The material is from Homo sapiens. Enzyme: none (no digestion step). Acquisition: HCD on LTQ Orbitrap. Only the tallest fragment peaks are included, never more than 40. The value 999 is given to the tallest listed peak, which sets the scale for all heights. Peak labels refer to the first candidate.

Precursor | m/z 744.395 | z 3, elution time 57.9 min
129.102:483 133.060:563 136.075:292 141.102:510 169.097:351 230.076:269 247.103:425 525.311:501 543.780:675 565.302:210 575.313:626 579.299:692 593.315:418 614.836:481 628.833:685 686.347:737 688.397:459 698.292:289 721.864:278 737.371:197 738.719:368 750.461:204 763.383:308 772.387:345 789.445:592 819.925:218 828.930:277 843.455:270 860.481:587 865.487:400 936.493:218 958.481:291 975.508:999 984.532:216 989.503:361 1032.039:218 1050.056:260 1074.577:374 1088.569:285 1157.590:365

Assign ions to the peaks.
133.060,y1
247.103,y2
575.313,y5
688.397,y6
789.445,y7
860.481,y8
975.508,y9
1074.577,y10
1032.039,y18++
169.097,b2
525.311,b5
750.461,b7
865.487,b8
1157.590,b10
579.299,b10++
628.833,b11++
686.347,b12++
721.864,b13++
772.387,b14++
828.930,b15++
936.493,b17++
1050.056,b19++
230.076,y2-NH3
843.455,y8-NH3
958.481,y9-NH3
763.383,b14-H2O++
819.925,b15-H2O++
141.102,a2
738.719,precursor-NH3+++
136.075,imm Y

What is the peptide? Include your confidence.
APSLRPKDYEVDATLKSLNN (99%)

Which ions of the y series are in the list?
y1, y2, y5, y6, y7, y8, y9, y10 and y18.